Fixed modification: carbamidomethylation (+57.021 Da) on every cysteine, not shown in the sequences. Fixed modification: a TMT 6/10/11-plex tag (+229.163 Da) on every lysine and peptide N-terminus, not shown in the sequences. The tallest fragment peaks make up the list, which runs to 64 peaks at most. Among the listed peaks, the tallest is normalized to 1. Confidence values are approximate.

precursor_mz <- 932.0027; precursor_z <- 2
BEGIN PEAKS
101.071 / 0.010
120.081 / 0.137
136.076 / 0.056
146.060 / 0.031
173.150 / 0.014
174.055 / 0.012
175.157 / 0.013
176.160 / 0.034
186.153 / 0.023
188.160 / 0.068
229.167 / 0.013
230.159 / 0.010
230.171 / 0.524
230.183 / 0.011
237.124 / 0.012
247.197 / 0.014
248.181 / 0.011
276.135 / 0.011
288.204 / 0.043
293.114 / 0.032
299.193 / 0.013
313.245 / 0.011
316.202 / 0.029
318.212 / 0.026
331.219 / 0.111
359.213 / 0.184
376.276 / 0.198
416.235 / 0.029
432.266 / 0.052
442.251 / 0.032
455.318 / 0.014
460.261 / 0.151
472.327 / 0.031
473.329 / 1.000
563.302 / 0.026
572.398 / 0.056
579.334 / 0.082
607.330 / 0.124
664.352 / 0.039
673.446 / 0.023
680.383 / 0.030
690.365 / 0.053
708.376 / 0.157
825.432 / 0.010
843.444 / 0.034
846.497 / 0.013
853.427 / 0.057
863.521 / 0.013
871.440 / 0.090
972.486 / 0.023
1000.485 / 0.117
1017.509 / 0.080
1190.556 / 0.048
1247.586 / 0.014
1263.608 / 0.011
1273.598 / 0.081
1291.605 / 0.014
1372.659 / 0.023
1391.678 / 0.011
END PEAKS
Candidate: ETFTYEW[+3.9949]TVPK, 90%
Explained intensity: 84%
Source protein: Ceruloplasmin (Cp, Q61147)
Location: 508-518
Taxon: Mus musculus
Precursor neutral mass: 1861.991 Da
Explained peaks: {"120.081": "Imm-F", "136.076": "Imm-Y", "230.171": "cleaved tag", "293.114": "int YE", "331.219": "a1", "359.213": "b1", "376.276": "y1", "432.266": "y5++", "442.251": "b2-H2O", "455.318": "y2-H2O", "460.261": "b2", "473.329": "y2", "572.398": "y3", "579.334": "a3", "607.330": "b3", "673.446": "y4", "680.383": "a4", "690.365": "b4-H2O", "708.376": "b4", "843.444": "a5", "846.497": "y5-NH3", "853.427": "b5-H2O", "863.521": "y5", "871.440": "b5", "972.486": "a6", "1000.485": "b6", "1190.556": "b7", "1263.608": "a8", "1273.598": "b8-H2O", "1291.605": "b8", "1372.659": "b9-H2O"}

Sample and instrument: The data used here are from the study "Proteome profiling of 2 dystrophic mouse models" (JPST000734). Source species: Mus musculus. The sample: strain: C57BL/6 background; material: tibialis anterior muscle; health: mixed: healthy and Duchenne muscular dystrophy models; multiplexed genotypes: wild type, mdx, mdx52 (3 mice each); fraction: IEF fraction 48. The proteins were cleaved with trypsin. Fragmentation: HCD; instrument: Q Exactive.